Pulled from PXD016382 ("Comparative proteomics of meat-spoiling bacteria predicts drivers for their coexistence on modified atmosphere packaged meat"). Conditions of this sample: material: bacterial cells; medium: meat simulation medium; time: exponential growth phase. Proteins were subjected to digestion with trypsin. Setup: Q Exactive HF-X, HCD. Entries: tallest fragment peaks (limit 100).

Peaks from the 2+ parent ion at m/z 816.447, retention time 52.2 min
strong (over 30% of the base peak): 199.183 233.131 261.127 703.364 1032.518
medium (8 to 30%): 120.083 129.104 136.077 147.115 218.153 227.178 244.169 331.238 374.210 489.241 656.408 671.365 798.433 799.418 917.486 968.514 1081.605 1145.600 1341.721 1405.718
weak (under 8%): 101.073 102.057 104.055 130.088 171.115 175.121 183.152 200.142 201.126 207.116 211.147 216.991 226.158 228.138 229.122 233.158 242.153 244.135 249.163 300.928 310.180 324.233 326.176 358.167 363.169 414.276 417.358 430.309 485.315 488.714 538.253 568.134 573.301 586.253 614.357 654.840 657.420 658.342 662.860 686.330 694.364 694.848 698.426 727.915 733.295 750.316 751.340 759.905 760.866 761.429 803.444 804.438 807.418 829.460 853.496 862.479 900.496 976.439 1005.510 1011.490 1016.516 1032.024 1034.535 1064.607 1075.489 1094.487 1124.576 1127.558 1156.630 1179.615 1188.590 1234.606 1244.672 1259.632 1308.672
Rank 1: ILPYIDNM(+15.99)PEVLAK - almost certain
Modified residues: oxidation on M8
Molecular formula: C75H122N16O22S
Share of listed intensity explained: 74%
Bond coverage: 12 of 13
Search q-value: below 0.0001
Order taken from the database: P9-E10
Assignments: 102.057 -> imm(E), 104.055 -> imm(M), 129.104 -> y1-H2O+, 130.088 -> y1-NH3+, 136.077 -> imm(Y), 147.115 -> y1+, 183.152 -> int LP-CO, 199.183 -> a2+, 200.142 -> y2-H2O+, 201.126 -> y2-NH3+, 211.147 -> int LP, 218.153 -> y2+, 227.178 -> b2+, 229.122 -> int ID, 233.131 -> int PY-CO, 261.127 -> int PY, 324.233 -> b3+, 326.176 -> int PEV, 331.238 -> y3+, 374.210 -> int LPY, 430.309 -> y4+, 489.241 -> int PYID, 573.301 -> y10++, 654.840 -> y11++, 656.408 -> y6+, 671.365 -> y12-CH4SO++, 694.364 -> y12-H2O++, 694.848 -> y12-NH3++, 703.364 -> y12++, 759.905 -> y13++, 803.444 -> y7+, 829.460 -> b7+, 917.486 -> y8+, 968.514 -> y9-CH4SO+, 1032.518 -> y9+, 1081.605 -> y10-CH4SO+, 1145.600 -> y10+, 1244.672 -> y11-CH4SO+, 1308.672 -> y11+, 1341.721 -> y12-CH4SO+, 1405.718 -> y12+